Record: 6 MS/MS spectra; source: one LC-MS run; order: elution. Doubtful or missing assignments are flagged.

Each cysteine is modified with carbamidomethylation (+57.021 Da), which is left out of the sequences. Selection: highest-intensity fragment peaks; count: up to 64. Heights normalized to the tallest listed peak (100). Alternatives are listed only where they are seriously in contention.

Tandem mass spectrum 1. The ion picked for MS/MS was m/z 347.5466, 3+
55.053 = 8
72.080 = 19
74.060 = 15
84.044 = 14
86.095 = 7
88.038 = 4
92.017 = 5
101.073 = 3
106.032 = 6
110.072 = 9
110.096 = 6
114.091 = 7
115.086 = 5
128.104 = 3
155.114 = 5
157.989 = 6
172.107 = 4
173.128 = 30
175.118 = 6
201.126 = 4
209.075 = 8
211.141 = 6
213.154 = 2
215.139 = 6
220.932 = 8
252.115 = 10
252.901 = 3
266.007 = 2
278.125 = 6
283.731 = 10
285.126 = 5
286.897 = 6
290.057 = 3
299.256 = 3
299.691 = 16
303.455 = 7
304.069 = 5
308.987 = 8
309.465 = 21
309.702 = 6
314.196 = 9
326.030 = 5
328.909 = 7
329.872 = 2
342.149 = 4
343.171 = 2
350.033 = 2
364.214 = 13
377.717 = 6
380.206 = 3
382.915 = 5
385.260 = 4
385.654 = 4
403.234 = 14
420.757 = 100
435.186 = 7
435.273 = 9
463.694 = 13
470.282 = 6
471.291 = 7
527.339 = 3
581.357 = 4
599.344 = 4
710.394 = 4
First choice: TVLEGRPIR (99%)
PTMs: none
Chemical formula: C45H81N15O13
Precursor error: +4.0 ppm
Fragment matches:
- y1, 175.118
- y3, 385.260
- y5 2+, 299.691
- y6 2+, 364.214
- y7 2+, 420.757
- y8 2+, 470.282
- b2, 201.126
- y5-NH3, 581.357
- y6-NH3, 710.394
- a1, 74.060
- a2, 173.128
- int(EGR), 343.171
- imm(V), 72.080
- imm(E-H2O), 84.044
- imm(L/I), 86.095

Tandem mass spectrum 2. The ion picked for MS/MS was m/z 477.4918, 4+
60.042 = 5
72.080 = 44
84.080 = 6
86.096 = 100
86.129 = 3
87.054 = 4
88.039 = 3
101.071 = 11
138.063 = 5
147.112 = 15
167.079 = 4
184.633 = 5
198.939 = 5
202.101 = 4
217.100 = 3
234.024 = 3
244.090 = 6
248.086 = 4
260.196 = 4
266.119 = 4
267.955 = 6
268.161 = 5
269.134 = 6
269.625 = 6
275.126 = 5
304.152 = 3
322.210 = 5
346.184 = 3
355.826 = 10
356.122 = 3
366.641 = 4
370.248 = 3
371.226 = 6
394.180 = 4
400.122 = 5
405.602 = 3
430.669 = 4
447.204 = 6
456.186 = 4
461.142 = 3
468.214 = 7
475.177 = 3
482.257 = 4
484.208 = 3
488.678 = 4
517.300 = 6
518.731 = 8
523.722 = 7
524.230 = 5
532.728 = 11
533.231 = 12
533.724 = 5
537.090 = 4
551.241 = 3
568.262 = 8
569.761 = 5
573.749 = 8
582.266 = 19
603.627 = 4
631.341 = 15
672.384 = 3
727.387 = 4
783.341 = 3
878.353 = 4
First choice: VSQMHHQSEVINEQLK (90%)
PTMs: none
Chemical formula: C80H131N25O27S
Precursor error: +0.7 ppm
Fragment matches:
- y1, 147.112
- y2, 260.196
- y4, 517.300
- y5, 631.341
- b8 2+, 468.214
- b9 2+, 532.728
- b10 2+, 582.266
- y3-NH3, 371.226
- y6-NH3, 727.387
- b9-H2O 2+, 523.722
- b10-NH3 2+, 573.749
- int(NE), 244.090
- int(HH), 275.126
- imm(V), 72.080
- imm(K-NH3), 84.080
- imm(L/I), 86.096
- imm(N), 87.054
- imm(Q), 101.071
- b9 2+ isotope, 533.231

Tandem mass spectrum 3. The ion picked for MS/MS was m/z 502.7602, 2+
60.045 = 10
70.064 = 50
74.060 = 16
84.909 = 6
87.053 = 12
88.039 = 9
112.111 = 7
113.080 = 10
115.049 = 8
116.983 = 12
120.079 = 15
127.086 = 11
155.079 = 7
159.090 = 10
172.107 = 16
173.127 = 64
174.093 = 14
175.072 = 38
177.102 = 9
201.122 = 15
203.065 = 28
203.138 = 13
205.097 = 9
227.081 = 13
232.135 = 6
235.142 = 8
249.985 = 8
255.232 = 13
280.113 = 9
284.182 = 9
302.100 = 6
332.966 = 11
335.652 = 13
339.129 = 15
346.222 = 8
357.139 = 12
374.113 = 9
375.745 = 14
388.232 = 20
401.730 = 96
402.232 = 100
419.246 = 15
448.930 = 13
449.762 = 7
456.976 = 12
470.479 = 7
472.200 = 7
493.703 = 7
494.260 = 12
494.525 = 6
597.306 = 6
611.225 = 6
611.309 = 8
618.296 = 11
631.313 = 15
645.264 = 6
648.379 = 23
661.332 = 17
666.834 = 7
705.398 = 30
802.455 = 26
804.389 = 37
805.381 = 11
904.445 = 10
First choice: DSPGFIVNR (90%)
PTMs: none
Chemical formula: C44H69N13O14
Precursor error: -2.8 ppm
Fragment matches:
- y3, 388.232
- y5, 648.379
- y6, 705.398
- y7, 802.455
- y7 2+, 401.730
- b2, 203.065
- b4, 357.139
- b4-H2O, 339.129
- a1, 88.039
- a2, 175.072
- imm(S), 60.045
- imm(P), 70.064
- imm(F), 120.079
- y7 2+ isotope, 402.232

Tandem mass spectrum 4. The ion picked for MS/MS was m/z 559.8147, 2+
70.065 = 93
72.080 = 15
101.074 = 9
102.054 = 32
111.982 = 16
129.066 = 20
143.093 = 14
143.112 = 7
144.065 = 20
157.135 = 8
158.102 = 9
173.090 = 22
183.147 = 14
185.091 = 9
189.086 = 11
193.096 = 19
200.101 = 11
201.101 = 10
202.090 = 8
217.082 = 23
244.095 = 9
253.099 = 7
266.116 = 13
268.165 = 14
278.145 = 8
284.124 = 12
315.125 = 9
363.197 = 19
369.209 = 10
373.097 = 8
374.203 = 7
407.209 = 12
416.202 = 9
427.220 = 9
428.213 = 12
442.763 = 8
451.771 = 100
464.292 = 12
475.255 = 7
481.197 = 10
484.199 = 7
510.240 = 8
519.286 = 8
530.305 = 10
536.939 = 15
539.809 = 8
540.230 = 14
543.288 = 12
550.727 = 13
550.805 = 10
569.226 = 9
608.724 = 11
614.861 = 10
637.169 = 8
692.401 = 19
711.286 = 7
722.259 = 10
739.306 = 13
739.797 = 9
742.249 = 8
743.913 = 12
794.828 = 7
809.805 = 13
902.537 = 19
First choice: DTPLTLAM(ox)IK (60%)
Fragment matches:
- y6, 692.401
- y8, 902.537
- y8 2+, 451.771
- b2, 217.082
- b4, 427.220
- y8-H2O 2+, 442.763
- a2, 189.086
- p-H2O 2+, 550.805
- imm(P), 70.065

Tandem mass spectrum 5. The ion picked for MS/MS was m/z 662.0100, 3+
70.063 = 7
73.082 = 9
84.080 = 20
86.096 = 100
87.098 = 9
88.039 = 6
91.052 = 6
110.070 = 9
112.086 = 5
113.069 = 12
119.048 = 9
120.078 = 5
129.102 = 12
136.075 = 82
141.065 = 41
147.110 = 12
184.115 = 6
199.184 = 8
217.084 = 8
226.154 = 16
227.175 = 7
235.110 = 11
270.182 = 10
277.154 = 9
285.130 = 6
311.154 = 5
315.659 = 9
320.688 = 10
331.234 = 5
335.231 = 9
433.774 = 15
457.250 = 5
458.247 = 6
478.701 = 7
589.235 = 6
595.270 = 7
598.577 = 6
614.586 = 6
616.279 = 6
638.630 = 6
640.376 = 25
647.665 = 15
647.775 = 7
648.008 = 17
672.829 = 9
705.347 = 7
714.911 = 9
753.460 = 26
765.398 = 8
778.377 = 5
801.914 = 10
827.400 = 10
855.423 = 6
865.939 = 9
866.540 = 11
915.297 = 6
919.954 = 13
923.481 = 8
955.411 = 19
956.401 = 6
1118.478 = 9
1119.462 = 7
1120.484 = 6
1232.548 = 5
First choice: KSVPLDLHEEDGQEIFK (60%)
Fragment matches:
- y1, 147.110
- y10 2+, 616.279
- y11 2+, 672.829
- b6, 640.376
- b6 2+, 320.688
- b7, 753.460
- y1-H2O, 129.102
- y2-NH3, 277.154
- y13-NH3 2+, 778.377
- y16-NH3 2+, 919.954
- imm(P), 70.063
- imm(K-NH3), 84.080
- imm(L/I), 86.096
- imm(D), 88.039
- imm(H), 110.070
- imm(F), 120.078

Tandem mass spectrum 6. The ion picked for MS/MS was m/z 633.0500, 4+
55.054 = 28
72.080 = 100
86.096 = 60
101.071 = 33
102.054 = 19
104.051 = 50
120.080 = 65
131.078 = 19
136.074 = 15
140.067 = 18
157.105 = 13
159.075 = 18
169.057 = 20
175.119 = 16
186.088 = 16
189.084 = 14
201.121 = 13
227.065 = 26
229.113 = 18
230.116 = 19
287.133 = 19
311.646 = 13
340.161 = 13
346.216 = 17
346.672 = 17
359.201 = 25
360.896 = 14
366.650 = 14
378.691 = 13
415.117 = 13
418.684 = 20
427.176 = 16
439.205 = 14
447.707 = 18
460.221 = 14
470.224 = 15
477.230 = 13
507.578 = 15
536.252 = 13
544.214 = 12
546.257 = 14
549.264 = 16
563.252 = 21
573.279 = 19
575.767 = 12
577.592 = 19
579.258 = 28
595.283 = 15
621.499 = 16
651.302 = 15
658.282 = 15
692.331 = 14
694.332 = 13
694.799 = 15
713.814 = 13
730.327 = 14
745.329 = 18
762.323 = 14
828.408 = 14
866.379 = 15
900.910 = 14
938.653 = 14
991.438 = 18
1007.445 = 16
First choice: EVMGTSAFAAATGQTVEDALEM(ox)QR (60%)
Fragment matches:
- y1, 175.119
- y4, 579.258
- y5, 692.331
- y5 2+, 346.672
- y8, 1007.445
- y10-H2O 2+, 595.283
- b7-H2O, 658.282
- a1, 102.054
- a2, 201.121
- int(TGQ), 287.133
- imm(V), 72.080
- imm(L/I), 86.096
- imm(Q), 101.071
- imm(M), 104.051
- imm(F), 120.080

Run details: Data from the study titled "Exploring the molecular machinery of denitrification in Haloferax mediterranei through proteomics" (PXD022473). Organism(s): Haloferax mediterranei ATCC 33500. The study characterises the membrane proteome of the haloarchaeon Haloferax mediterranei grown anaerobically with nitrate (denitrifying conditions). Membranes were solubilised with Triton X-100 into micelles, which were enriched for denitrification enzymes by two anion-exchange chromatography steps, and the crude extract and eluates were analysed by LC-MS/MS. Sample conditions: strain: R-4 (ATCC 33500); material: membrane fraction (detergent micelles); genotype: wild type; treatment: anaerobic with 50 mM nitrate (denitrifying); time: 6 days anaerobic incubation; medium: 20% salt water with 0.5% yeast extract; extract: Triton X-100 solubilised membrane proteins; method: reversed-phase peptide LC, positive ESI QTOF, Auto MS/MS. Protein cleavage by trypsin. Precursors were fragmented using CID.